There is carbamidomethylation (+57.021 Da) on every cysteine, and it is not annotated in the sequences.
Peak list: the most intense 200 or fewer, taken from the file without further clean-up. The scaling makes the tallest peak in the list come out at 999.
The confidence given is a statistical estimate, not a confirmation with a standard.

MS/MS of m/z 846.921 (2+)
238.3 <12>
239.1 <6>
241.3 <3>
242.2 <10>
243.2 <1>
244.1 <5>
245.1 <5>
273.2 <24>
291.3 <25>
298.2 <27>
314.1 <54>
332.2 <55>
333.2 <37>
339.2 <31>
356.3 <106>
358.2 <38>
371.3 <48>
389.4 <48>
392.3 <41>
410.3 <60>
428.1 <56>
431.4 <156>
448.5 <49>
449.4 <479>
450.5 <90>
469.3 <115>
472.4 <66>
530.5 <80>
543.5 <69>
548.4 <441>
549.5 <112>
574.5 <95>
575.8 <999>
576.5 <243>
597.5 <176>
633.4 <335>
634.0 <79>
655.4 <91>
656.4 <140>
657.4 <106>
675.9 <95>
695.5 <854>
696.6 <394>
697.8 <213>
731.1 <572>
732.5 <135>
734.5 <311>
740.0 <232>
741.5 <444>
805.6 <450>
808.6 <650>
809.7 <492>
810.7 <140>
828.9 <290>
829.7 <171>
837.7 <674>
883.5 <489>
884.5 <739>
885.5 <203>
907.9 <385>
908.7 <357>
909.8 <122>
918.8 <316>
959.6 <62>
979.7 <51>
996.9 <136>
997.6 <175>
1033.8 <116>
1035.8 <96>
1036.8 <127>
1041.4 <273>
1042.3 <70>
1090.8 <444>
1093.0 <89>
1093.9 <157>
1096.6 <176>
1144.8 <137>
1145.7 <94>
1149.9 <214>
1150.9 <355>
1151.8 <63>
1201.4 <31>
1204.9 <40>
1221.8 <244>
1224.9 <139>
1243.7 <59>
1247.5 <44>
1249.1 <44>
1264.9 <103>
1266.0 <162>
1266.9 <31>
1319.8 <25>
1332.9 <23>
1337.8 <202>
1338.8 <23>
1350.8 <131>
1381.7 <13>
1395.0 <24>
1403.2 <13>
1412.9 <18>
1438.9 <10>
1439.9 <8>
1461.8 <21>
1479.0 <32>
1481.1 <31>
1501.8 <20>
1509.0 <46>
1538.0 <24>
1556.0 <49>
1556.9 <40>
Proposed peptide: TLQEMGDIAHQLGNR(+10) (confident)
Modified residues: a heavy SILAC label on R15
Calculated monoisotopic mass: 1691.8289 Da
Source protein: Urease accessory protein UreE (ureE, A6QJD1)
Taxon: Staphylococcus aureus
Order not fixed by the main ion series: T1-L2
Assigned peaks: 356.3 y3, 469.3 y4, 472.4 b4, 597.5 y5, 734.5 y6, 740.0 y13^2+, 805.6 y7, 918.8 y8, 959.6 b9, 1033.8 y9, 1090.8 y10, 1096.6 b10, 1221.8 y11, 1224.9 b11, 1319.8 b12-H2O, 1332.9 y12-H2O, 1337.8 b12, 1338.8 b12 13C, 1350.8 y12, 1395.0 b13, 1461.8 y13-NH3, 1479.0 y13, 1509.0 b14

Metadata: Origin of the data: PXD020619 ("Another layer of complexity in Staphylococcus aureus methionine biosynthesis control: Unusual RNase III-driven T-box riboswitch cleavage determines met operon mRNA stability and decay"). Origin (species): Staphylococcus aureus subsp. aureus str. Newman. Sample details: strain: Newman; material: cells; medium: chemically defined medium without methionine; treatment: methionine addition after methionine deprivation; dose: 10 mM methionine. Proteins were proteolysed with trypsin. Fragment tolerance: 0.5 m/z.